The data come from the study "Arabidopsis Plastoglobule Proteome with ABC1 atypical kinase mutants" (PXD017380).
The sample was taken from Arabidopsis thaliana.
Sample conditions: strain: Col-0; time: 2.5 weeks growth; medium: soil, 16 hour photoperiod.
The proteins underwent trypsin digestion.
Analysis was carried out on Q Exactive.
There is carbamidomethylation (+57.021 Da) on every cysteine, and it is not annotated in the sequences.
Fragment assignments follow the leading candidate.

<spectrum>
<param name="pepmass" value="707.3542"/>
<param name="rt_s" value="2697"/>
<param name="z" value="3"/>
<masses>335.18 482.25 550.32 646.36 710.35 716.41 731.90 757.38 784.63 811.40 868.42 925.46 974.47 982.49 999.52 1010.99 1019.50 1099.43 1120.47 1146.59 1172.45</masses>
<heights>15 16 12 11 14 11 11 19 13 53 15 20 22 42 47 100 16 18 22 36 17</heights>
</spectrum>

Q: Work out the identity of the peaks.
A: 482.25 y4 | 710.35 y6 +EV | 811.40 y7 +T | 974.47 y8 +Y | 868.42 y14²⁺ | 982.49 y16²⁺ +DL | 1010.99 y17²⁺ +G | 757.38 b7 | 999.52 b9 +IE | 1146.59 b10 +F

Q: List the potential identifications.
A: VGDLDRTIEFYTEVFGMK
P(correct): 99%
Next best: none